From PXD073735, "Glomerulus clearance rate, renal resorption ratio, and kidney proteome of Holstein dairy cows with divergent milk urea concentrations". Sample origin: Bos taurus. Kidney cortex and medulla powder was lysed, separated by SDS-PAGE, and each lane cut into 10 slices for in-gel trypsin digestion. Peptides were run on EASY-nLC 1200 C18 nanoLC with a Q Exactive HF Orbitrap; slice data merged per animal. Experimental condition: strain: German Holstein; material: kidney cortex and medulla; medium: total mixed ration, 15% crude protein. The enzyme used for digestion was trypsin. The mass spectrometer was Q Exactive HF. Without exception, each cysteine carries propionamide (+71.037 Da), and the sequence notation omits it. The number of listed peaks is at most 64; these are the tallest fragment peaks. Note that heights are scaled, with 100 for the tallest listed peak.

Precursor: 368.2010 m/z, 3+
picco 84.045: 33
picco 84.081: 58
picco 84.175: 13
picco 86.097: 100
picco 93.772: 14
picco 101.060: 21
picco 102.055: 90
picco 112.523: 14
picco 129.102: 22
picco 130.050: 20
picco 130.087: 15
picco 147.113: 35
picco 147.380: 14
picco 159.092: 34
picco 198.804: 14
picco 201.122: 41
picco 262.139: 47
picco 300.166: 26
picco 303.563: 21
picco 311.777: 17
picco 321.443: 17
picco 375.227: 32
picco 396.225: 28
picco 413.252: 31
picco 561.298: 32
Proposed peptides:
1. KGNLEWLDK | very strong, 99%
Mods: none
Chemical formula: C50H79N13O15
Error: -0.6 ppm
Cleavages seen: 6 of 8
Protein's organism: Bos taurus
Precursor neutral mass: 1101.581 Da
Fragment assignments: 84.045 imm. E-H2O; 84.081 imm. K-NH3; 86.097 imm. L/I; 102.055 imm. E; 129.102 y1-H2O; 130.087 y1-NH3; 147.113 y1; 159.092 imm. W; 262.139 y2; 300.166 b3; 375.227 y3; 396.225 b4-NH3; 413.252 b4; 561.298 y4